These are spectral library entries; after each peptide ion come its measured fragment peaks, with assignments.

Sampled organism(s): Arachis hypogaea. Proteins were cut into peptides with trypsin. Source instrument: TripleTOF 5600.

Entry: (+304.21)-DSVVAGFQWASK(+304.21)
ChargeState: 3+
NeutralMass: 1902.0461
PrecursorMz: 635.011
m/z (Th)           Relative intensity label
========================================================
130.064            2260
136.077            10000
145.107            2939
159.090            5444               imm. W
163.106            2544
175.119            3840
201.176            4253
201.187            3171
203.184            2935
219.188            2037
259.086            2483
259.105            2727
272.172            6367
305.214            3901
323.223            2476
401.204            2471
418.286            2939
418.306            2271
419.304            2238
420.238            3606               b1
434.256            5098
451.311            4097               y1
451.333            2483
452.321            2898
507.272            2037               b2
533.313            3108
538.344            4319               y2
606.340            5229               b3
609.377            3149               y3
647.429            2410
663.320            2026
705.410            6528               b4
706.390            3066
795.500            2238
796.456            2150
833.455            5562               b6
833.489            2260
979.488            2534
980.531            1852               b7
1109.589           2015               y7-H2O
$$$$
Match confidence: very high

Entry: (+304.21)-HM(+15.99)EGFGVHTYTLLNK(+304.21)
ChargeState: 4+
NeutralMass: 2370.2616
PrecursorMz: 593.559
m/z (Th)           Relative intensity label
========================================================
110.072            10000              imm. H
136.078            1901               imm. Y
141.092            988
143.104            1327
145.109            1011
147.111            1641
159.104            959
163.113            1011
166.096            815
201.182            3354
201.191            1076
203.183            2080
205.196            945
219.189            2180
221.105            949
237.125            1766
239.117            897
270.115            881
305.207            1389
305.216            2274
330.151            1450
414.274            959
414.278            1515               a1
442.268            4951               b1
451.310            2612               y1
458.232            1197
461.306            941
485.230            872
526.266            833
565.341            949
565.368            3096               y2
589.305            878                b2
678.439            1747               y3
711.370            941                b4-CH4SO
775.366            1068               b4
915.429            1194
979.465            2159               b6
1014.546           1149
1050.530           1254
1562.737           1259               b11-H2O
$$$$
Match confidence: very high

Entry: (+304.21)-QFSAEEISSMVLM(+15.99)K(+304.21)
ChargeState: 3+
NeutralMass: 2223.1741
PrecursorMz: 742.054
m/z (Th)           Relative intensity label
========================================================
136.075            1098
141.099            826
143.103            945
145.101            901
147.111            917
201.182            3345
203.182            1063
219.192            2166
221.193            1062
259.096            994
305.214            1495
433.266            5894               b1
451.315            6016               y1
519.311            1143
534.355            3303               y2-CH4SO
580.337            2759               b2
598.332            986
598.355            2242               y2
647.420            2383
647.453            1385
667.367            2095               b3
711.426            3149               y3
711.455            980
738.404            2690               b4
758.420            834
810.506            980                y4
839.460            867
867.407            990
867.442            4231               b5
867.475            1492
996.476            10000
996.496            1060               b6
996.512            4375
1109.542           1023
1109.557           862
1109.597           925                b7
1178.593           1523               b8-H2O
1247.607           890
1265.620           1692               b9-H2O
1265.651           1096
$$$$
Match confidence: very high